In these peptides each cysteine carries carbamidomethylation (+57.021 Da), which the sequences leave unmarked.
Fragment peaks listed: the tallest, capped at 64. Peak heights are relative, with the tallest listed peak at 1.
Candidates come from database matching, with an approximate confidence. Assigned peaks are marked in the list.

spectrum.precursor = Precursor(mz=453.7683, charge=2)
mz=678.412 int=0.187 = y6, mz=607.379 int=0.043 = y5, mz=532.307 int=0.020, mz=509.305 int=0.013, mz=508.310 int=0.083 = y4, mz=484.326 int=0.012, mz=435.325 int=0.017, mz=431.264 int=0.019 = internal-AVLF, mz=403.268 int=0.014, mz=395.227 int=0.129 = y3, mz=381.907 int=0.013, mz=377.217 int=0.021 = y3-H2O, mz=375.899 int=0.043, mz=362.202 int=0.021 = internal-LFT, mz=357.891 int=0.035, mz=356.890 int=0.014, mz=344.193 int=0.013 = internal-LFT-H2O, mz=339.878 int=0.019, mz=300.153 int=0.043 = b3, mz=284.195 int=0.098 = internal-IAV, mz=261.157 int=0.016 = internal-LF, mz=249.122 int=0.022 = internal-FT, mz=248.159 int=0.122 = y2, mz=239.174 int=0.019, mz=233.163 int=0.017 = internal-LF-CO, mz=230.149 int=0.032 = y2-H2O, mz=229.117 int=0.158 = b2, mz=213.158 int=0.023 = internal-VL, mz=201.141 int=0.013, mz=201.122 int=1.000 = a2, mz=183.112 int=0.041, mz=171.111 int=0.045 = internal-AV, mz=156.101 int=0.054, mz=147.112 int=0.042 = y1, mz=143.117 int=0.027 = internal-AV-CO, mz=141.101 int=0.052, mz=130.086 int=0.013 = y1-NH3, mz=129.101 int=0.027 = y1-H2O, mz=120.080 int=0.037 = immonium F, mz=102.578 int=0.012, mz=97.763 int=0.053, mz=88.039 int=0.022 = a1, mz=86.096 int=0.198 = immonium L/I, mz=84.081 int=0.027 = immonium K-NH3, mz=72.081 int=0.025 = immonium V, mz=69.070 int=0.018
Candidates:
1. DIAVLFTK	99%
Error: -0.2 ppm; Matched intensity: 84%; Bond coverage: 6 of 7; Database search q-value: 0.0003; Source protein: Schlafen family member 5 (SLFN5, Q08AF3); Residues: 789-796; Order not fixed by the main ion series: D1-I2

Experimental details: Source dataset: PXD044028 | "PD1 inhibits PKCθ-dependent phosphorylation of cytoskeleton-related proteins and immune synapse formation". Organism of origin: Homo sapiens. The study asks which intracellular pathways PD1 engagement targets in primary human T cells, using phosphoproteomics and PKCθ co-immunoprecipitation. These runs are PKCθ immunoprecipitates from CD4 T cells triggered with TCR-stimulatory beads carrying PDL1 (PD1 triggering) or a control protein (TACI). Sample details: material: primary CD4 T cells; extract: anti-PKCθ immunoprecipitation. The protease used was trypsin.